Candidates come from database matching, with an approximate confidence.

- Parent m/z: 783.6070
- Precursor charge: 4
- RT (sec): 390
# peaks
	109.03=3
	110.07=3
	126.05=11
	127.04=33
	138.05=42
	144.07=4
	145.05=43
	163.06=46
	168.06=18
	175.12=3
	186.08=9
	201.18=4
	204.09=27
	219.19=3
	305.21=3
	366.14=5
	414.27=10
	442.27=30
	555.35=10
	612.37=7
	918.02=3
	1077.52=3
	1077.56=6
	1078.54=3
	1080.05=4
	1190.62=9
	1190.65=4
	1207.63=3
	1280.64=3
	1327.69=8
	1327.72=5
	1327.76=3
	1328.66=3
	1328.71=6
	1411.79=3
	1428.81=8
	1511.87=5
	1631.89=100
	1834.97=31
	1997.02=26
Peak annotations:
110.07 imm(H)
138.05 oxonium HexNAc fragment
144.07 oxonium HexNAc fragment
168.06 oxonium HexNAc-2H2O
175.12 y1
186.08 oxonium HexNAc-H2O
204.09 oxonium HexNAc
366.14 oxonium HexHexNAc
414.27 a1
442.27 b1
555.35 b2
612.37 b3
1080.05 Y4(2+)
1428.81 Y0
1631.89 Y1
1834.97 Y2
1997.02 Y3
Peptide: (itraq8)-HIGINVN(HexNAc2Hex8)TTR
P(correct): 90%
Modified residues: an iTRAQ 8-plex tag on the N-terminus and an N-glycan of composition HexNAc2Hex8 on N7 | Chemical formula: C118[13C]7H211N22[15N]O68 | Precursor error: +0.8 ppm | Intensity explained: 61% | Organism: Arachis hypogaea | Neutral mass: 3130.399 Da | Order not fixed by the main ion series: I4-T9

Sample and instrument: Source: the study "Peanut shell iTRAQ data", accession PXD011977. Derived from Arachis hypogaea. The sample: run type: fraction series; material: shell; extract: high-pH reversed-phase peptide fraction; itraq channels: mixed treatment conditions. Proteolytic enzyme: trypsin. The mass spectrometer was TripleTOF 5600.